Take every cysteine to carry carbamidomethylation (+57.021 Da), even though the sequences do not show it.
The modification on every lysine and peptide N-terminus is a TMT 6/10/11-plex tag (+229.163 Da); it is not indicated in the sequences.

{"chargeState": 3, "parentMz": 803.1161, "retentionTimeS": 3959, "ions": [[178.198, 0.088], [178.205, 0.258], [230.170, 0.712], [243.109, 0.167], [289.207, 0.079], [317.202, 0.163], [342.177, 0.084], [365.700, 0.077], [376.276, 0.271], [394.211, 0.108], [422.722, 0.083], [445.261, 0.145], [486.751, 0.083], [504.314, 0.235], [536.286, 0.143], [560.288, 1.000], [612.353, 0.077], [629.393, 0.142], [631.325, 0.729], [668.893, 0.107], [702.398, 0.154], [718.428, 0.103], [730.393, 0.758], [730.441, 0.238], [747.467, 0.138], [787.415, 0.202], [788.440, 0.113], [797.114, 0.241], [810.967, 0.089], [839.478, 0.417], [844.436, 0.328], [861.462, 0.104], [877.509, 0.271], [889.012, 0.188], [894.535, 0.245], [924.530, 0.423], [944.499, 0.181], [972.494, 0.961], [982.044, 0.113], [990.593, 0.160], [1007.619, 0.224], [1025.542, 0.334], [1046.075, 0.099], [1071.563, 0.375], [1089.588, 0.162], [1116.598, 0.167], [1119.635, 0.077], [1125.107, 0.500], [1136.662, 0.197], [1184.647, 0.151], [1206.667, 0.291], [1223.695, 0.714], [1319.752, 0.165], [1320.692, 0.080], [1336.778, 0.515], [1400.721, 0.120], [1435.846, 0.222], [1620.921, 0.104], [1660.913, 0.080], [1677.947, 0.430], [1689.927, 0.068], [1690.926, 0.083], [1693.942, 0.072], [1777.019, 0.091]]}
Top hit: SQDAVGGQVLSELFTNRK
Reliability: almost certain
Modified residues: only the fixed ones
Elemental formula: C99[13C]8H177N27[15N]2O33
Calculated mass: 2406.3273 Da
Intensity explained: 84%
Cleavages seen: 15 of 17
Protein's organism: Mus musculus
Measured neutral mass: 2406.326 Da
Residues the ladder does not order: T15-R17
Marked peaks: 376.28 = y1, 747.47 = y4, 894.54 = y5, 1007.62 = y6, 504.31 = y6++, 1136.66 = y7, 1223.70 = y8, 612.35 = y8++, 1336.78 = y9, 668.89 = y9++, 1435.85 = y10, 718.43 = y10++, 1620.92 = y12, 810.97 = y12++, 1677.95 = y13, 839.48 = y13++, 1777.02 = y14, 889.01 = y14++, 924.53 = y15++, 982.04 = y16++, 1046.08 = y17++, 317.20 = b1, 445.26 = b2, 560.29 = b3, 631.33 = b4, 730.39 = b5, 787.42 = b6, 844.44 = b7, 972.49 = b8, 1071.56 = b9, 1184.65 = b10, 1400.72 = b12, 629.39 = y3-NH3, 730.44 = y4-NH3, 877.51 = y5-NH3, 990.59 = y6-NH3, 1119.64 = y7-NH3, 1206.67 = y8-NH3, 1319.75 = y9-NH3, 1660.91 = y13-NH3, 289.21 = a1, 702.40 = a5, 944.50 = a8, 797.11 = p-H2O+++, 243.11 = GGQ internal, 342.18 = VGGQ internal, 230.17 = whole tag

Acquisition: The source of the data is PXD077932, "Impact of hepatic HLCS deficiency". Organism of origin: Mus musculus. Sample details: run type: fraction series; material: liver; genotype: Hlcs floxed; time: 24 h fasted; tmt mix: eGFP-injected control and iCre-injected Hlcs liver knockout; fraction: 10. Cleaved with trypsin. The instrument was Orbitrap Fusion Lumos, and the fragmentation method was HCD.